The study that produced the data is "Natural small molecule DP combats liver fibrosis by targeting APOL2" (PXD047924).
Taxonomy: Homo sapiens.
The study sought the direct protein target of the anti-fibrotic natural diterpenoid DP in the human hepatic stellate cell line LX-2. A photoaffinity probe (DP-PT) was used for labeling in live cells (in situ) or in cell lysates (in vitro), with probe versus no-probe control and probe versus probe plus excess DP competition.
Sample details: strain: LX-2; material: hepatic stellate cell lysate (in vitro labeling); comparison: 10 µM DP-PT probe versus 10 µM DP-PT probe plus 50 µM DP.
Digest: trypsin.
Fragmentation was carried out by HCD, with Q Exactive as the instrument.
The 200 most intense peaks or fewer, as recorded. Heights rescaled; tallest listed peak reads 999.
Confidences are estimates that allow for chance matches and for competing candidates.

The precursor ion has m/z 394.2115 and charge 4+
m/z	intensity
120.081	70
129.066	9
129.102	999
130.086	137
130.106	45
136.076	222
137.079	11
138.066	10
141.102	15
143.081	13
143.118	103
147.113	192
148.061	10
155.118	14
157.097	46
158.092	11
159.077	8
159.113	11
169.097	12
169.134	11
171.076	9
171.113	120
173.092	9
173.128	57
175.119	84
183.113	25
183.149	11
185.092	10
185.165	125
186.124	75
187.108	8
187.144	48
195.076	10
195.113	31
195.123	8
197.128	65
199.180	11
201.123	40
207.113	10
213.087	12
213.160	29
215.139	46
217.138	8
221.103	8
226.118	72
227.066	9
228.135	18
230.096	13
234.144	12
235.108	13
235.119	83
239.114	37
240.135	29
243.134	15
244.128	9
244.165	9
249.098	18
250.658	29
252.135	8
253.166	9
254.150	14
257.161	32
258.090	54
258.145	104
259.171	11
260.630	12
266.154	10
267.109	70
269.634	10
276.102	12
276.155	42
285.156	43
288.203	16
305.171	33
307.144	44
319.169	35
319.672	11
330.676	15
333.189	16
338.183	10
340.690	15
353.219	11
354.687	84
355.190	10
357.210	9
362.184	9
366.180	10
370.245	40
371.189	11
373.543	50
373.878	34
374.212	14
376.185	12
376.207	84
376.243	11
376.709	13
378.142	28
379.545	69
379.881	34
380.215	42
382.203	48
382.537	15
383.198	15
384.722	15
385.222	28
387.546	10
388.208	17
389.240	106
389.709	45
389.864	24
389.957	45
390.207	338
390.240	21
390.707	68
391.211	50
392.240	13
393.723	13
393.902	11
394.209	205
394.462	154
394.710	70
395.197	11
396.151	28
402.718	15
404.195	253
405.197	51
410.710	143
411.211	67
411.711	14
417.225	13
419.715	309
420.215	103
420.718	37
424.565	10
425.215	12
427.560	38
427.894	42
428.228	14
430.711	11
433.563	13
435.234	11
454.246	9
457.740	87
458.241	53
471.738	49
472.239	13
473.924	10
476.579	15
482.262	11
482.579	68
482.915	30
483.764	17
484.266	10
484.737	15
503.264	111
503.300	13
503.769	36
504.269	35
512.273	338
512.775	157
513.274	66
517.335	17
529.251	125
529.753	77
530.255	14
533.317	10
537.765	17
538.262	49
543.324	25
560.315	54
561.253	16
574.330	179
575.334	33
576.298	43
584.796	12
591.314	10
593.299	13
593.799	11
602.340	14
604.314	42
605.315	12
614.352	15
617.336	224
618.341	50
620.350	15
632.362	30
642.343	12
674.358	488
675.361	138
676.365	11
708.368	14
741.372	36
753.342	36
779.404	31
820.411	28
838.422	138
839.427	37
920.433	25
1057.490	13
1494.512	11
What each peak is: 129.102 -> y1-H2O, 390.207 -> b7++, 136.076 -> Y immonium, 394.209 -> p++++, 147.113 -> y1, 394.462 -> p++++ M+1, 130.086 -> y1-NH3, 529.251 -> b9++, 389.240 -> y3, 258.145 -> y2-H2O, 354.687 -> b6++, 529.753 -> b9++ M+1, 267.109 -> b2, 394.710 -> p++++ M+2, 390.707 -> b7++ M+1, 391.211 -> b7++ M+2, 538.262 -> b4, 471.738 -> b8++, 130.106 -> y1-H2O M+1, 389.709 -> p-H2O++++, 389.957 -> p-NH3++++, 276.155 -> y2, 239.114 -> a2, 319.169 -> b5++, 779.404 -> b7, 632.362 -> y5, 250.658 -> y4-NH3++, 396.151 -> b3, 378.142 -> b3-H2O, 249.098 -> b2-H2O, 517.335 -> y4, 614.352 -> y5-H2O, 476.579 -> b12+++, 708.368 -> b6, 530.255 -> b9++ M+2, 472.239 -> b8++ M+1, 593.299 -> b10++, 433.563 -> b11+++, 1057.490 -> b9, 260.630 -> b4-H2O++, 593.799 -> b10++ M+1, 137.079 -> Y immonium M+1, 319.672 -> b5++ M+1, 259.171 -> y4++, 355.190 -> b6++ M+1, 269.634 -> b4++, 195.123 -> y3++
Top hit: HEEK[Methyl]VAAYDKLEK, 90%
Modified residues: methylation on K4
Elemental formula: C70H112N18O23
Error: +1.3 ppm
Matched intensity: 37%
Cleavages seen: 11 of 12
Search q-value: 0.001
Residues whose order the peaks leave open: H1-E2